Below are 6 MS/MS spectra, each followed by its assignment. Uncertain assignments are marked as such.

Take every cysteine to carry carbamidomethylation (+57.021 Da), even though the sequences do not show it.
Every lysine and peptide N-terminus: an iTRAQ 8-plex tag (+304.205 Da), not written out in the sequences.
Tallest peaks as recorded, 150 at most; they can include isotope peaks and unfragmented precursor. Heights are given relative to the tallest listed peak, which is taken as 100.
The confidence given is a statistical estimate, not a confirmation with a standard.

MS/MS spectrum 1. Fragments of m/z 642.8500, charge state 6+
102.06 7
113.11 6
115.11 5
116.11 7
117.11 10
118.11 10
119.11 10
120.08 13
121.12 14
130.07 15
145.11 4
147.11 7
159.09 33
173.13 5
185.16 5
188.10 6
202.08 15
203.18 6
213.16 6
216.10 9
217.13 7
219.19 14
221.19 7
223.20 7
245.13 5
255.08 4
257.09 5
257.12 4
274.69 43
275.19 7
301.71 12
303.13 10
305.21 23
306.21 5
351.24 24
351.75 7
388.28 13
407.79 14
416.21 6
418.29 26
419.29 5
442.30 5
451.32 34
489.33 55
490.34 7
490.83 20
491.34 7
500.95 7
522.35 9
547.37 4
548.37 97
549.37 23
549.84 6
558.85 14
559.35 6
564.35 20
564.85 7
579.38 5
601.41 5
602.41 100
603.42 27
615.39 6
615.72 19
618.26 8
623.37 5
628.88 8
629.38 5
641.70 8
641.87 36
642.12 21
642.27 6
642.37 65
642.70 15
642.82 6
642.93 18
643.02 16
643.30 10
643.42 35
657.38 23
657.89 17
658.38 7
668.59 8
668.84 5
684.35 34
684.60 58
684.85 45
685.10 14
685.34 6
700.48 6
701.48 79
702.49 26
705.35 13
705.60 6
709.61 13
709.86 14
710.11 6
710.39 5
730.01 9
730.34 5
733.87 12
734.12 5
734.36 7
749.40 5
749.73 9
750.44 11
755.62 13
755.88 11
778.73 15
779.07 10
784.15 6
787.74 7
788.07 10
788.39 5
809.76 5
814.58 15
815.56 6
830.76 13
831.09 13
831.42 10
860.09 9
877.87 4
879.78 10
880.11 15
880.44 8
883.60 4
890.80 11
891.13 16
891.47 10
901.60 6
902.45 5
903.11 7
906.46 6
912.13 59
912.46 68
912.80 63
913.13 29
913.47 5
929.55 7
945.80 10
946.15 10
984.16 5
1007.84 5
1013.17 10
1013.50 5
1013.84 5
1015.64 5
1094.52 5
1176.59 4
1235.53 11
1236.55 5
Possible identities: {"LALVLSNTPFEDDRVGFGDWGEM[+15.9949]KPK via the M+2 peak": 0.98}
Chemical formula: C153[13C]21H273N42[15N]3O50S | Explained intensity: 55% | Species: Phaeodactylum tricornutum | Observed mass: 3851.056 Da (M+2 peak) | Order not shown by the fragments: D13-D19
Annotation: 102.06 -> Imm-E, 113.11 -> tag reporter, 115.11 -> tag reporter, 116.11 -> tag reporter, 117.11 -> tag reporter, 118.11 -> tag reporter, 119.11 -> tag reporter, 121.12 -> tag reporter, 159.09 -> Imm-W, 185.16 -> internal LV-CO, 188.10 -> internal NT-CO, 202.08 -> internal SN, 213.16 -> internal LV, 216.10 -> internal NT, 217.13 -> internal PF-CO, 245.13 -> internal PF, 274.69 -> y2^2+, 275.19 -> y2^2+ 13C, 305.21 -> whole tag, 306.21 -> whole tag 13C, 416.21 -> internal LSNT, 418.29 -> b1, 419.29 -> b1 13C, 451.32 -> y1, 489.33 -> b2, 490.34 -> b2 13C, 490.83 -> y3^2+, 491.34 -> y3^2+ 13C, 548.37 -> y2, 549.37 -> y2 13C, 564.35 -> y4^2+, 564.85 -> y4^2+ 13C, 602.41 -> b3, 603.42 -> b3 13C, 628.88 -> y5^2+, 629.38 -> y5^2+ 13C, 657.38 -> y6^2+, 657.89 -> y6^2+ 13C, 658.38 -> y6^2+ 13C2, 701.48 -> b4, 702.49 -> b4 13C, 749.40 -> y14^3+, 749.73 -> y14^3+ 13C, 750.44 -> y7^2+, 787.74 -> y15^3+, 788.07 -> y15^3+ 13C, 814.58 -> b5, 830.76 -> y16^3+, 831.09 -> y16^3+ 13C, 831.42 -> y16^3+ 13C2, 879.78 -> y17^3+, 880.11 -> y17^3+ 13C, 880.44 -> y17^3+ 13C2, 883.60 -> b6-H2O, 901.60 -> b6, 912.13 -> y18^3+, 912.46 -> y18^3+ 13C, 912.80 -> y18^3+ 13C2, 913.13 -> y18^3+ 13C3, 945.80 -> y19^3+, 1015.64 -> b7

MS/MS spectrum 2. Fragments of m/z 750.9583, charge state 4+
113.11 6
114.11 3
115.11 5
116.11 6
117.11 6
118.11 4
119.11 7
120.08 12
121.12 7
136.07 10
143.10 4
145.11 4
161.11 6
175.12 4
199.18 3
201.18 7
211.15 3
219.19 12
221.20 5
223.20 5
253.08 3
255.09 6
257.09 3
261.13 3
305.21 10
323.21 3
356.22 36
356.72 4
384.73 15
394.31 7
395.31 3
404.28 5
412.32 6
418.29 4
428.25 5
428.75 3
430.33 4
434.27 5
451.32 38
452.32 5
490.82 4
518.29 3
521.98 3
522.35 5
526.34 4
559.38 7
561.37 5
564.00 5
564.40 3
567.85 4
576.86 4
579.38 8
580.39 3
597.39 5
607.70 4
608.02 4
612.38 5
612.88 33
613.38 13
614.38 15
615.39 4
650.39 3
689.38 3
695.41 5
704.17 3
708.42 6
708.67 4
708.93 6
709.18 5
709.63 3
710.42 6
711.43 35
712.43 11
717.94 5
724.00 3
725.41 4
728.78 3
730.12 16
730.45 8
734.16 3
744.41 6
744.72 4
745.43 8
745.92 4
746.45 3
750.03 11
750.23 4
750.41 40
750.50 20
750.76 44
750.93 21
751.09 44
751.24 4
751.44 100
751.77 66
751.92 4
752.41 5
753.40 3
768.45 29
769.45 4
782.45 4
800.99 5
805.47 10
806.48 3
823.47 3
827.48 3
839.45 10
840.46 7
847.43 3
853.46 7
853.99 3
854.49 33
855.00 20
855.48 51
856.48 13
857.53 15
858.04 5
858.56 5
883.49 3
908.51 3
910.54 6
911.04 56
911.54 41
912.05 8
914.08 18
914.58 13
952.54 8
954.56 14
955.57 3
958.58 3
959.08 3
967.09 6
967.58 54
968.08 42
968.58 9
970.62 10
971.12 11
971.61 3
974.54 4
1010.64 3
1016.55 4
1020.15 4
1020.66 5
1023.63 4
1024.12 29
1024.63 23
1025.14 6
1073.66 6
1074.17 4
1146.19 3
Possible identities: unidentified
Observed mass: 2999.804 Da

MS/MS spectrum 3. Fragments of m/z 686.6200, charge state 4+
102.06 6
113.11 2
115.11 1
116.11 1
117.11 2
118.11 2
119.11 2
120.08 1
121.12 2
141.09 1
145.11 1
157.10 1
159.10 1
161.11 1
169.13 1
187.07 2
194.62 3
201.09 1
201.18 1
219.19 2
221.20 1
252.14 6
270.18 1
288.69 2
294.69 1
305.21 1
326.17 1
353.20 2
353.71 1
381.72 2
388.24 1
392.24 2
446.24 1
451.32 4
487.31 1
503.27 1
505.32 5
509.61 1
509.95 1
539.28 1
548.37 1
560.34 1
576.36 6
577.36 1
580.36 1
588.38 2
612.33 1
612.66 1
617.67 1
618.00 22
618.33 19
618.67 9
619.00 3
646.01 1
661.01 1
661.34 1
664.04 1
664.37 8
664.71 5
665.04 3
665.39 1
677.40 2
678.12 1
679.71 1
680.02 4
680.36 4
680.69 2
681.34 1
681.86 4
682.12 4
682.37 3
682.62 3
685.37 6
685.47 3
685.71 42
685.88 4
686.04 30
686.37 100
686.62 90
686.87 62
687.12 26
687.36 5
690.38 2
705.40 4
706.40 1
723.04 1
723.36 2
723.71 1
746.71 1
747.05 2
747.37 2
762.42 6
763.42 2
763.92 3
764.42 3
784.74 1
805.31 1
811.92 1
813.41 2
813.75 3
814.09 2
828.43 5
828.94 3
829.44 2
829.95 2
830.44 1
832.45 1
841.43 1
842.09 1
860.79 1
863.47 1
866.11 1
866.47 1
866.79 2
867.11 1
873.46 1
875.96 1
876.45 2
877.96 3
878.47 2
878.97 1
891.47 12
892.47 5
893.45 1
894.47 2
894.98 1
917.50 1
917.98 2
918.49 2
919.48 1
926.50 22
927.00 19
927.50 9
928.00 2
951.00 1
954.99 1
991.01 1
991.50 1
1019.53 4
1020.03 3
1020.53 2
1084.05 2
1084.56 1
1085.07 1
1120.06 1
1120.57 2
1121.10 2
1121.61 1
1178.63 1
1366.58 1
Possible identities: {"SLAEGEPVEFSIKEDDRGR via the M+1 peak": 0.99}
Chemical formula: C104[13C]14H192N32[15N]2O40 | Explained intensity: 74% | Species: Phaeodactylum tricornutum | Observed mass: 2742.451 Da (M+1 peak) | Order not shown by the fragments: S11-D15, R17-R19
Annotation: 102.06 -> Imm-E, 113.11 -> tag reporter, 115.11 -> tag reporter, 116.11 -> tag reporter, 117.11 -> tag reporter, 118.11 -> tag reporter, 119.11 -> tag reporter, 121.12 -> tag reporter, 187.07 -> internal EG, 194.62 -> y3^2+, 201.09 -> internal AE, 252.14 -> y4^2+, 326.17 -> internal EPV, 388.24 -> y3, 392.24 -> b1, 487.31 -> b2-H2O, 503.27 -> y4, 505.32 -> b2, 509.61 -> y10^3+, 548.37 -> a3, 576.36 -> b3, 577.36 -> b3 13C, 618.00 -> y13^3+, 618.33 -> y13^3+ 13C, 618.67 -> y13^3+ 13C2, 619.00 -> y13^3+ 13C3, 661.01 -> y14^3+, 661.34 -> y14^3+ 13C, 680.02 -> y15^3+, 680.36 -> y15^3+ 13C, 680.69 -> y15^3+ 13C2, 681.86 -> parent-H2O^4+, 682.12 -> parent-NH3^4+, 682.37 -> parent-NH3^4+ 13C, 682.62 -> parent-NH3^4+ 13C2, 686.37 -> parent^4+, 686.62 -> parent^4+ 13C, 686.87 -> parent^4+ 13C2, 687.12 -> parent^4+ 13C3, 690.38 -> y9^2+, 705.40 -> b4, 706.40 -> b4 13C, 723.04 -> y16^3+, 746.71 -> y17^3+, 747.05 -> y17^3+ 13C, 762.42 -> b5, 763.42 -> b5 13C, 763.92 -> y10^2+, 764.42 -> y10^2+ 13C, 828.43 -> y11^2+, 828.94 -> y11^2+ 13C, 829.44 -> y11^2+ 13C2, 863.47 -> a6, 873.46 -> b6-H2O, 877.96 -> y12^2+, 878.47 -> y12^2+ 13C, 878.97 -> y12^2+ 13C2, 891.47 -> b6, 892.47 -> b6 13C, 917.50 -> y13-H2O^2+, 917.98 -> y13-NH3^2+, 918.49 -> y13-NH3^2+ 13C, 926.50 -> y13^2+, 927.00 -> y13^2+ 13C, 927.50 -> y13^2+ 13C2, 928.00 -> y13^2+ 13C3, 991.01 -> y14^2+, 1019.53 -> y15^2+, 1020.03 -> y15^2+ 13C, 1020.53 -> y15^2+ 13C2, 1084.05 -> y16^2+, 1084.56 -> y16^2+ 13C

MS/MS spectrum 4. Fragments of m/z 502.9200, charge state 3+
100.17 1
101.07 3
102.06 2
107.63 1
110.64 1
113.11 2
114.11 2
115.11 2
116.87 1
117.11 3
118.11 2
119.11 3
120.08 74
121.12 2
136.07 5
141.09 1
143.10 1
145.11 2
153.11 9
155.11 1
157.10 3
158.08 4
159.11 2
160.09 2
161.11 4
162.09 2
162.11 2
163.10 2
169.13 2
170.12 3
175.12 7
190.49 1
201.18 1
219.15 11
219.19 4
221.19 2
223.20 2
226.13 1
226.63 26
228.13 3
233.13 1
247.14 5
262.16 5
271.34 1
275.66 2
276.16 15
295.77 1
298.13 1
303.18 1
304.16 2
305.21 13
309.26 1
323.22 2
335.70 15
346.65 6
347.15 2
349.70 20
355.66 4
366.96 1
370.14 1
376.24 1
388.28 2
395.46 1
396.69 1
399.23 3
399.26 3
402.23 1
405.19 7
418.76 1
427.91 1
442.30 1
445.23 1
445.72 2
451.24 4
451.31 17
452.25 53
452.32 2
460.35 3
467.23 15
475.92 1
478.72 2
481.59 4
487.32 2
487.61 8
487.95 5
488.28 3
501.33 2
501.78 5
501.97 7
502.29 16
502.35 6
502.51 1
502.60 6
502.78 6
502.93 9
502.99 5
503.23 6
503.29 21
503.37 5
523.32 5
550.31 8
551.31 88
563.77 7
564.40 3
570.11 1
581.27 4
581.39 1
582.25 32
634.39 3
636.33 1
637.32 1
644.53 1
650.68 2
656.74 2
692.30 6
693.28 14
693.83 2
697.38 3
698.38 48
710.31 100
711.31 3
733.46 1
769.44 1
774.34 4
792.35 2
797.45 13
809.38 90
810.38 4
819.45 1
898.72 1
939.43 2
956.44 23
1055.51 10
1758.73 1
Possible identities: {"M[+15.9949]VFVQN[+0.9840]YER": 0.85, "M[+15.9949]VFVQ[+0.9840]NYER": 0.10}
The peaks do not settle the modification site.
Chemical formula: C60[13C]7H103N16[15N]O20S | Explained intensity: 58% | Species: Phaeodactylum tricornutum | Observed mass: 1505.738 Da | Order not shown by the fragments: none
Annotation (best match): 101.07 -> Imm-Q, 102.06 -> Imm-E, 113.11 -> tag reporter, 114.11 -> tag reporter, 115.11 -> tag reporter, 117.11 -> tag reporter, 118.11 -> tag reporter, 119.11 -> tag reporter, 121.12 -> tag reporter, 136.07 -> Imm-Y, 175.12 -> y1, 219.15 -> internal VF-CO, 228.13 -> internal VQ, 247.14 -> internal VF, 304.16 -> y2, 305.21 -> whole tag, 346.65 -> y5-H2O^2+, 347.15 -> y5-NH3^2+, 355.66 -> y5^2+, 405.19 -> y6^2+, 452.25 -> b1, 467.23 -> y3, 481.59 -> parent-CH4SO^3+, 523.32 -> a2, 551.31 -> b2, 582.25 -> y4, 634.39 -> b3-CH4SO, 692.30 -> y5-H2O, 693.28 -> y5-NH3, 698.38 -> b3, 710.31 -> y5, 711.31 -> y5 13C, 792.35 -> y6-NH3, 797.45 -> b4, 809.38 -> y6, 810.38 -> y6 13C, 956.44 -> y7, 1055.51 -> y8

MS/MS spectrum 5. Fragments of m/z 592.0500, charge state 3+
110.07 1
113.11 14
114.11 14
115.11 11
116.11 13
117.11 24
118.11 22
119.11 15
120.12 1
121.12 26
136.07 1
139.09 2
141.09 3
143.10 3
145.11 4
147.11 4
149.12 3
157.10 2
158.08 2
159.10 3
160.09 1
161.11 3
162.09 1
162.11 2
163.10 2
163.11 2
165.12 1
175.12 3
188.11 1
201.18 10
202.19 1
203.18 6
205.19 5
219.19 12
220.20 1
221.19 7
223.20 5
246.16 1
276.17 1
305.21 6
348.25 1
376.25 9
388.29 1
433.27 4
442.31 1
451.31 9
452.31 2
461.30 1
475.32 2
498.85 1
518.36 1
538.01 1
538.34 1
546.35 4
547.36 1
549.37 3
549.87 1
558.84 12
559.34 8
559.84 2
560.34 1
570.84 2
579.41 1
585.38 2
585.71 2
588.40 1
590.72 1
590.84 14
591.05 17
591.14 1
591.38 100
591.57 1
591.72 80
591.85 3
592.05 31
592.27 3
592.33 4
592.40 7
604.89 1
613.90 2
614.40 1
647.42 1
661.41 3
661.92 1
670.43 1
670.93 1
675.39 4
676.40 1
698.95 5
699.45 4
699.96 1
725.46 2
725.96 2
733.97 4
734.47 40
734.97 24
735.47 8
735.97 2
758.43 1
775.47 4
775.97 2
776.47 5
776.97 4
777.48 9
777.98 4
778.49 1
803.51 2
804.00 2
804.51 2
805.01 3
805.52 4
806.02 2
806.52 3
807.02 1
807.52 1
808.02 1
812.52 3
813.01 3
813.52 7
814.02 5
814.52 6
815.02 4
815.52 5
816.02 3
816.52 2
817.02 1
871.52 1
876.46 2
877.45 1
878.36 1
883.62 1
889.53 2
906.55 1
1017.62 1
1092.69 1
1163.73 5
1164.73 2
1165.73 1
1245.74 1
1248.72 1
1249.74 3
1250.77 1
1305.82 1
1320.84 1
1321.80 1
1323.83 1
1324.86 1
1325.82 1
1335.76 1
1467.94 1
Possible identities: {"AGIETLKK via the M+2 peak": 0.99}
Chemical formula: C59[13C]21H142N19[15N]3O21 | Explained intensity: 53% | Species: Phaeodactylum tricornutum | Observed mass: 1773.128 Da (M+2 peak) | Order not shown by the fragments: none
Annotation: 113.11 -> tag reporter, 114.11 -> tag reporter, 115.11 -> tag reporter, 116.11 -> tag reporter, 117.11 -> tag reporter, 118.11 -> tag reporter, 119.11 -> tag reporter, 120.12 -> tag reporter, 121.12 -> tag reporter, 305.21 -> whole tag, 348.25 -> a1, 376.25 -> b1, 433.27 -> b2, 442.31 -> y2^2+, 451.31 -> y1, 452.31 -> y1 13C, 498.85 -> y3^2+, 546.35 -> b3, 547.36 -> b3 13C, 549.37 -> y4^2+, 549.87 -> y4^2+ 13C, 585.38 -> parent-H2O^3+, 585.71 -> parent-H2O^3+ 13C, 591.38 -> parent^3+, 591.72 -> parent^3+ 13C, 592.05 -> parent^3+ 13C2, 604.89 -> y5-H2O^2+, 613.90 -> y5^2+, 614.40 -> y5^2+ 13C, 661.41 -> b7^2+, 670.43 -> y6^2+, 670.93 -> y6^2+ 13C, 675.39 -> b4, 676.40 -> b4 13C, 698.95 -> y7^2+, 699.45 -> y7^2+ 13C, 699.96 -> y7^2+ 13C2, 758.43 -> b5-H2O, 871.52 -> b6-H2O, 883.62 -> y2, 889.53 -> b6, 1321.80 -> b7

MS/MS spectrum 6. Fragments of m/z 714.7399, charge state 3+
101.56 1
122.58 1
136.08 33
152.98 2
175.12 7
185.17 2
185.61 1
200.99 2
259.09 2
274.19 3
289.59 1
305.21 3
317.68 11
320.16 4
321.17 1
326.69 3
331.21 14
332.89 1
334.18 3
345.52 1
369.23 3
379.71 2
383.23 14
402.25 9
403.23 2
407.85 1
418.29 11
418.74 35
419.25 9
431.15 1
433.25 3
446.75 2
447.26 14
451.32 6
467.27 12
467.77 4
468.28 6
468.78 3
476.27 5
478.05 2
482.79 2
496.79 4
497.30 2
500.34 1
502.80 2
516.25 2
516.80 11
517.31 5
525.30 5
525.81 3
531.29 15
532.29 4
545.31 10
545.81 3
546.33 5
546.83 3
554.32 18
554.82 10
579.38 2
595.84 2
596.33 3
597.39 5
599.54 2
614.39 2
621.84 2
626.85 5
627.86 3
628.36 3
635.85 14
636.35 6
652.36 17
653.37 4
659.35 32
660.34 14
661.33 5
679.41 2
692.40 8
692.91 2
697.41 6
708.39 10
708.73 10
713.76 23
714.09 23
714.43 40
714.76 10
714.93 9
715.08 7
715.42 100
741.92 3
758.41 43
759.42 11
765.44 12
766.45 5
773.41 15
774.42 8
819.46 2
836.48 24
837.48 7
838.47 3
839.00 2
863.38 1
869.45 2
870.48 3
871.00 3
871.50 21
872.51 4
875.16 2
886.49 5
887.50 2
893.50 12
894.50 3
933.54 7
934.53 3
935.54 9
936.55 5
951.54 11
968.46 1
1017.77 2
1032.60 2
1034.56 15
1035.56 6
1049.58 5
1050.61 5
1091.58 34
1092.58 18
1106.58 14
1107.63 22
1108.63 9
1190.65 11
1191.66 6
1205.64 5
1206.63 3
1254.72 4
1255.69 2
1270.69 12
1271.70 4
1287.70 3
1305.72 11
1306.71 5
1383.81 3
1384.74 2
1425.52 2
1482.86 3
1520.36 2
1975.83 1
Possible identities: {"ISM[+15.9949]LAVVGYLIQ[+0.9840]EAGVR via the M+2 peak": 0.90}
Chemical formula: C89[13C]7H162N23[15N]O28S | Explained intensity: 24% | Species: Phaeodactylum tricornutum | Observed mass: 2141.198 Da (M+2 peak) | Order not shown by the fragments: S2-M3
Annotation: 136.08 -> Imm-Y, 175.12 -> y1, 274.19 -> y2, 305.21 -> whole tag, 320.16 -> internal VGY, 331.21 -> y3, 402.25 -> y4, 418.29 -> b1, 531.29 -> y5, 532.29 -> y5 13C, 652.36 -> b3, 653.37 -> b3 13C, 660.34 -> y6, 708.39 -> parent-NH3^3+, 708.73 -> parent-NH3^3+ 13C, 765.44 -> b4, 766.45 -> b4 13C, 773.41 -> y7, 774.42 -> y7 13C, 836.48 -> b5, 837.48 -> b5 13C, 886.49 -> y8, 887.50 -> y8 13C, 935.54 -> b6, 936.55 -> b6 13C, 1049.58 -> y9, 1106.58 -> y10, 1205.64 -> y11, 1254.72 -> b9, 1287.70 -> y12-NH3

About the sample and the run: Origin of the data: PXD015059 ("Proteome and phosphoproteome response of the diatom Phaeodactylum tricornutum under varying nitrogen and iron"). Biological source: Phaeodactylum tricornutum. Proteins were cut into peptides with trypsin. Spectrometer: LTQ Orbitrap Velos.